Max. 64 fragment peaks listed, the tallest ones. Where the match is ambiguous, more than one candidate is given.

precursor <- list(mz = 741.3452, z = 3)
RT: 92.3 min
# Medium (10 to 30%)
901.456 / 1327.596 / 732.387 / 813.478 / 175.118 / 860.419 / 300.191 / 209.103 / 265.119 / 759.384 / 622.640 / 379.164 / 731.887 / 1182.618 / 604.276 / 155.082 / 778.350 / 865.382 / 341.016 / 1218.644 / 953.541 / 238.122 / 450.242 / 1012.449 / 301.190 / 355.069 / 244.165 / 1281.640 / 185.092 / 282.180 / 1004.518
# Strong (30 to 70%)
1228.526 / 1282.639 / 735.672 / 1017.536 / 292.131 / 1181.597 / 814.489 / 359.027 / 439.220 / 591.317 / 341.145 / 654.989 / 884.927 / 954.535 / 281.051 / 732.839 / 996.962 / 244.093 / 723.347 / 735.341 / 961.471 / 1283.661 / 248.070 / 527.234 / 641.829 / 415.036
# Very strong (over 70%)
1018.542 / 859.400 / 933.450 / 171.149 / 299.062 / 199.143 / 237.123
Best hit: QTAGFPGVHVTDFSSSWADGR
Chance of being right: 99%
Competing matches: none
Modifications: none
Molecular formula: C98H140N28O32
Theoretical neutral mass: 2221.0188 Da
Error: -2.3 ppm
Share of listed intensity explained: 23%
Bond coverage: 9 of 20
Species: Cricetulus griseus
Residues the ladder does not order: Q1-T2, A3-F5, P6-V8, T11-D12, S15-G20
Ions assigned: 175.12 y1; 778.35 y7; 865.38 y8; 1012.45 y9; 1228.53 y11; 1327.60 y12; 732.84 y13^2+; 859.40 y16^2+; 996.96 y19^2+; 341.15 b4-17; 439.22 b9-18^2+; 735.34 precursor-18^3+; 735.67 precursor-17^3+; 244.09 int ADG

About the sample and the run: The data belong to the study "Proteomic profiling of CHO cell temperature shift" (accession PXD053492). Sample source (organism): Cricetulus griseus. Sample conditions: strain: CHO-K1 (monoclonal antibody producing); material: cells; medium: SFM-II; treatment: temperature shift to 31 °C. Cleaved with trypsin. MS2 spectra: HCD, acquired on Orbitrap Eclipse.